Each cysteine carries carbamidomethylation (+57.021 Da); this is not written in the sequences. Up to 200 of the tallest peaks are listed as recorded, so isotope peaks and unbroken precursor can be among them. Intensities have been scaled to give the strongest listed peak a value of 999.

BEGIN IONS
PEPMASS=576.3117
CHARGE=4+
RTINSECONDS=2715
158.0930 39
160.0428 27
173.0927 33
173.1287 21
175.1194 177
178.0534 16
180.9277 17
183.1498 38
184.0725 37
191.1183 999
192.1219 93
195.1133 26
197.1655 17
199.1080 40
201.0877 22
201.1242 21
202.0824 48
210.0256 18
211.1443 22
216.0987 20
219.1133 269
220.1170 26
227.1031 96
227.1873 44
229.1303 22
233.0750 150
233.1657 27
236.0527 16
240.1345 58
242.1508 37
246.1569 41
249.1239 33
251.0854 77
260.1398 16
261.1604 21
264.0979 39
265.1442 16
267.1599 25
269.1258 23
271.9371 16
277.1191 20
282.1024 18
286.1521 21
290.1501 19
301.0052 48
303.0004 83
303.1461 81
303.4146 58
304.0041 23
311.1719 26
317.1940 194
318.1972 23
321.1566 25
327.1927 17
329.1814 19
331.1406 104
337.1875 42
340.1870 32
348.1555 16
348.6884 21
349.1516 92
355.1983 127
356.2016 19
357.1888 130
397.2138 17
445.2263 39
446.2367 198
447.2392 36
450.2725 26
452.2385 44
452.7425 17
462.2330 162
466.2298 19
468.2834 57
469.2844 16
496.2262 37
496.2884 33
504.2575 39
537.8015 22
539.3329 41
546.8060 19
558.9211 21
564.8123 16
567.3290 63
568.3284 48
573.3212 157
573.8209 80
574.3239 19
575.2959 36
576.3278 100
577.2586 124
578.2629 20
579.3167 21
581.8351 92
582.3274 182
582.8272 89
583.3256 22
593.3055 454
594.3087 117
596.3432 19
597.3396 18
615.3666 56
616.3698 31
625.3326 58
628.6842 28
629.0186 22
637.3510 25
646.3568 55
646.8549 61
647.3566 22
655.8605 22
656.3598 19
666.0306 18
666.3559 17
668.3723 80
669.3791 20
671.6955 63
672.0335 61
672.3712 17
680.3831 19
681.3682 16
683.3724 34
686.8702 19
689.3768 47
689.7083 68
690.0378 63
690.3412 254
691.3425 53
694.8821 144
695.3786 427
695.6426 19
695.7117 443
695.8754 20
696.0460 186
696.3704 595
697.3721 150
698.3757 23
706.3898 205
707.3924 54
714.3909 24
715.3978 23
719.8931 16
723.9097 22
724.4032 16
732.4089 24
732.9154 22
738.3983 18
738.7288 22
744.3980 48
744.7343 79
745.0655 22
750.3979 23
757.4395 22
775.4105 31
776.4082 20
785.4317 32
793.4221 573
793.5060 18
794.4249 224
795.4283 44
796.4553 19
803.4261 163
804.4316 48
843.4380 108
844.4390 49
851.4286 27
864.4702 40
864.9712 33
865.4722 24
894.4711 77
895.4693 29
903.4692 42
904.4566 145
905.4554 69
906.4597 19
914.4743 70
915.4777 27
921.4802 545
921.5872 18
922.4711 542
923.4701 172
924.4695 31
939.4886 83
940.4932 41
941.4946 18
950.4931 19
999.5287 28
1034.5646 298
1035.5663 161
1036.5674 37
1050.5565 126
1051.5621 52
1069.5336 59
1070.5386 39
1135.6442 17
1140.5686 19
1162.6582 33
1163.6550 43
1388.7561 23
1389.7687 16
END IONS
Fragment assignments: 158.0930 -> y1-17, 173.0927 -> int. AE-28, 173.1287 -> int. SL-28, 175.1194 -> y1, 183.1498 -> int. PI-28, 191.1183 -> a2, 192.1219 -> a2 13C, 199.1080 -> int. EP-28, 201.0877 -> int. AE, 201.1242 -> int. SL, 211.1443 -> int. PI, 216.0987 -> int. QS, 219.1133 -> b2, 220.1170 -> b2 13C, 227.1031 -> int. EP, 229.1303 -> y2-17, 233.1657 -> int. LF-28, 242.1508 -> int. LQ, 246.1569 -> y2, 249.1239 -> int. FE-28, 261.1604 -> int. LF, 277.1191 -> int. FE, 286.1521 -> int. ER, 290.1501 -> b3, 311.1719 -> int. LQS-18, 317.1940 -> y3, 318.1972 -> y3 13C, 329.1814 -> int. LQS, 337.1875 -> int. PEK-18, 340.1870 -> int. PIE, 348.1555 -> int. FAE, 355.1983 -> int. PEK, 356.2016 -> int. PEK 13C, 357.1888 -> int. AER, 397.2138 -> y7^2, 446.2367 -> y4, 447.2392 -> y4 13C, 452.2385 -> y8-18^2, 452.7425 -> y8-18^2 13C, 468.2834 -> int. PEKL, 469.2844 -> int. PEKL 13C, 496.2884 -> int. ERPI, 504.2575 -> int. FAER, 573.3212 -> y10-17^2, 573.8209 -> y10-17^2 13C, 574.3239 -> y10-17^2 13C2, 581.8351 -> y10^2, 593.3055 -> y5, 594.3087 -> y5 13C, 596.3432 -> int. PEKLQ, 628.6842 -> y16^3, 629.0186 -> y16^3 13C, 637.3510 -> y11-18^2, 646.3568 -> y11^2, 646.8549 -> y11^2 13C, 647.3566 -> y11^2 13C2, 671.6955 -> y17^3, 672.0335 -> y17^3 13C, 672.3712 -> y17^3 13C2, 683.3724 -> int. PEKLQS, 694.8821 -> y12^2, 695.3786 -> y18^3, 695.7117 -> y18^3 13C, 696.0460 -> y18^3 13C2, 706.3898 -> y6, 707.3924 -> y6 13C, 744.3980 -> y19^3, 744.7343 -> y19^3 13C, 745.0655 -> y19^3 13C2, 750.3979 -> y13-18^2, 757.4395 -> a7, 775.4105 -> y7-18, 776.4082 -> y7-18 13C, 785.4317 -> b7, 793.4221 -> y7, 794.4249 -> y7 13C, 795.4283 -> y7 13C2, 864.4702 -> y15^2, 864.9712 -> y15^2 13C, 865.4722 -> y15^2 13C2, 903.4692 -> y8-18, 904.4566 -> y8-17, 905.4554 -> y8-17 13C, 906.4597 -> y8-17 13C2, 914.4743 -> b8, 915.4777 -> b8 13C, 921.4802 -> y8, 1034.5646 -> y9, 1035.5663 -> y9 13C, 1036.5674 -> y9 13C2, 1140.5686 -> b10, 1162.6582 -> y10, 1163.6550 -> y10 13C, 1388.7561 -> y12, 1389.7687 -> y12 13C
Peptide call: AFAERPIEPEKLQSLFEAAR
Confidence: 0.99
Modifications: none
Chemical formula: C104H164N28O31
Precursor error: +2.6 ppm
Share of listed intensity explained: 59%
Cleavages seen: 18 of 19
Observed mass: 2301.218 Da
Order not shown by the fragments: P6-I7

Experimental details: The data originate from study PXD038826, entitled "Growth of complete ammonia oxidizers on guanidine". The sample was taken from Candidatus Nitrospira inopinata. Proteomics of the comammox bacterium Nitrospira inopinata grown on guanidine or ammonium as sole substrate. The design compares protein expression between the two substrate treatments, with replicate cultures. The sample was digested using trypsin. The mass spectrometer used was Q Exactive HF, with HCD as the fragmentation method.